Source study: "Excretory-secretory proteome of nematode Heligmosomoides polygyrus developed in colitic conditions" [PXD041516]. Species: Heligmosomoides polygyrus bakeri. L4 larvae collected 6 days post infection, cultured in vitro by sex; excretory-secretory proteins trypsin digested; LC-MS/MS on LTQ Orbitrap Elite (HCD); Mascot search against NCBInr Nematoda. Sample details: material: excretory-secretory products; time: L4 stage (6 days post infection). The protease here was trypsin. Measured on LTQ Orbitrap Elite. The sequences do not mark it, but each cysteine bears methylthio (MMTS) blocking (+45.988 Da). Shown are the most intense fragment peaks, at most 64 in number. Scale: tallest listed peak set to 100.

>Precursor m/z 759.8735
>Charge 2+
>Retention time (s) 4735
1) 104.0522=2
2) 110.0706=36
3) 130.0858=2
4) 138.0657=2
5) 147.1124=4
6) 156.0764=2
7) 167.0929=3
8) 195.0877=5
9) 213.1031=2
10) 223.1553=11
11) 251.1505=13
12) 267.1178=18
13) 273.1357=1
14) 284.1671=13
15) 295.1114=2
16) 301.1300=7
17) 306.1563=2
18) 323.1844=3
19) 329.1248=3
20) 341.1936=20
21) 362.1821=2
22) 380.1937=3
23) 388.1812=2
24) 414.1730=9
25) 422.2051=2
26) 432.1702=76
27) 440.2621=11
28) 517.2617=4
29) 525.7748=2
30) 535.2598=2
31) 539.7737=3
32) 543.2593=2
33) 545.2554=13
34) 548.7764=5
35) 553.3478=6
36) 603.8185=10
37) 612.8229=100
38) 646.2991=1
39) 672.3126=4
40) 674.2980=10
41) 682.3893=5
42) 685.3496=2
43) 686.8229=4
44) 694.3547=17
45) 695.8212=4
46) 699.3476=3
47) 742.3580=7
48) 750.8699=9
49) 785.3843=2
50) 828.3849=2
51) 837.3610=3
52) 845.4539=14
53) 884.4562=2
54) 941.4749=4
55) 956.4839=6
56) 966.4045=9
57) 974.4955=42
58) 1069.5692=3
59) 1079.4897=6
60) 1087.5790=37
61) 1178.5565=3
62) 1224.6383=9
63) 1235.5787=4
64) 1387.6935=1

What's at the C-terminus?
Lysine, K.

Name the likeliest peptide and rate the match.
MYHIEYEIVGHK
Probability correct: 99%
Alternative assignments: nothing close

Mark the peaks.
104.05 (imm M), 110.07 (imm H), 130.09 (y(1)-NH3), 147.11 (y(1)), 167.09 (GH-CO internal), 195.09 (GH internal), 223.16 (HI-CO internal), 251.15 (HI internal), 267.12 (a(2)), 273.14 (YH-CO internal), 295.11 (b(2)), 301.13 (YH internal), 323.18 (y(3)-H2O), 341.19 (y(3)), 362.18 (HIE-H2O internal), 380.19 (HIE internal), 432.17 (b(3)), 440.26 (y(4)), 517.26 (a(4)), 543.26 (YHIE internal), 545.26 (b(4)), 553.35 (y(5)), 603.82 (y(10)-H2O^2), 612.82 (y(10)^2), 646.30 (a(5)), 674.30 (b(5)), 682.39 (y(6)), 685.35 (y(11)-H2O^2), 686.82 (b(11)^2), 694.35 (y(11)^2), 750.87 (prec-H2O^2), 837.36 (b(6)), 845.45 (y(7)), 956.48 (y(8)-H2O), 966.40 (b(7)), 974.50 (y(8)), 1069.57 (y(9)-H2O), 1079.49 (b(8)), 1087.58 (y(9)), 1178.56 (b(9)), 1224.64 (y(10)), 1235.58 (b(10)), 1387.69 (y(11))

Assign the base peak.
The peak at m/z 612.8229 is assigned to y(10)^2, which represents the last 10 residues (HIEYEIVGHK), charge 2+.

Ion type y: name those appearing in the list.
y1, y3, y4, y5, y6, y7, y8, y9, y10 and y11.

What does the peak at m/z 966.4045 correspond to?
The m/z 966.4045 peak is b(7), meaning the first 7 residues (MYHIEYE), charge 1+.